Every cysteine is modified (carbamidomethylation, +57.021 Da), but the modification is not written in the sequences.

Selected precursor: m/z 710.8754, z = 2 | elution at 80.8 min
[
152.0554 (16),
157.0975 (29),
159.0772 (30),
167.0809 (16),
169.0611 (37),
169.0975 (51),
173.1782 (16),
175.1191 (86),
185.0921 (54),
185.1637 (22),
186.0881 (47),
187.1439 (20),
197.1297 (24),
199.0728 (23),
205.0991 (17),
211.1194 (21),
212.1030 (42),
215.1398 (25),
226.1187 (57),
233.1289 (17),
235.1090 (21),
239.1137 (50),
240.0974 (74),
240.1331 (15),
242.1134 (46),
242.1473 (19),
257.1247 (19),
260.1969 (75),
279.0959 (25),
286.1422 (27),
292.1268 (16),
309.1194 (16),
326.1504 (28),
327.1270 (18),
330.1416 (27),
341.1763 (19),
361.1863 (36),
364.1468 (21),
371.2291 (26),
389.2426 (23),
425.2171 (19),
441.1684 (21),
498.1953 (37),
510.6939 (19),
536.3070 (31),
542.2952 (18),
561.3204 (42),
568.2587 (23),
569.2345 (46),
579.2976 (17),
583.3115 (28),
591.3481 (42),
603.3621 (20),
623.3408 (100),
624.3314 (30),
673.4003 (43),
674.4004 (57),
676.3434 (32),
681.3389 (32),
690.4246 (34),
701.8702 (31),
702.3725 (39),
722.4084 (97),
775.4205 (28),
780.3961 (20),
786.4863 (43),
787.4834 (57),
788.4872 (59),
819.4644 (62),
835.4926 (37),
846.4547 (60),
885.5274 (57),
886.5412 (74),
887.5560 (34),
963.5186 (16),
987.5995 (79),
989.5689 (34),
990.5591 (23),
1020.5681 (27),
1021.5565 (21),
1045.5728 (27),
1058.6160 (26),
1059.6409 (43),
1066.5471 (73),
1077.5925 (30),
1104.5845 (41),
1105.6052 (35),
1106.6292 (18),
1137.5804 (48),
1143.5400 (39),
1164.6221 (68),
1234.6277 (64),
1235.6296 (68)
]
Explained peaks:
  260.1969 y2 +LK
  389.2426 y3 +E
  536.3070 y4 +F
  623.3408 y5 +S
  722.4084 y6 +V
  835.4926 y7 +I
  1020.5681 y10 +GGA
  1077.5925 y11 +G
  1164.6221 y12 +S
  257.1247 b2 +QQ
  371.2291 y3-H2O
  239.1137 b2-H2O
  240.0974 b2-NH3
  327.1270 b3-NH3
  441.1684 b5-NH3
  498.1953 b6-NH3
  569.2345 b7-NH3
  780.3961 b9-H2O
  1143.5400 b12-H2O
  701.8702 prec-H2O^2
  330.1416 int. QSGG
  702.3725 prec-H2O^2+i
Putative IDs:
#1 QQSGGGAIVSFELK 99%
Modified residues: none | Molecular formula: C62H101N17O21 | Monoisotopic mass: 1419.7358 Da | Precursor mass error: +0.3 ppm | Matched intensity: 27% | Source protein: O-succinylhomoserine sulfhydrylase (metB, Q1LKJ0) | Organism: Cupriavidus metallidurans | Neutral mass: 1419.736 Da | Stretches of unproven order: G5-A7, L13-K14
Likely co-fragmented peptide: GQPAGYAVDLCLR/2 at m/z 710.36, with y1 175.1191, b2 186.0881, y4 561.3204, y5 676.3434, y7 846.4547, y11 1234.6277

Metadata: Source species: Cupriavidus metallidurans CH34. Recorded for this sample: medium: Tris-buffered mineral salt medium with sodium gluconate. Digestion: trypsin. The measurements used Orbitrap Exploris 480 as the mass spectrometer and HCD for fragmentation.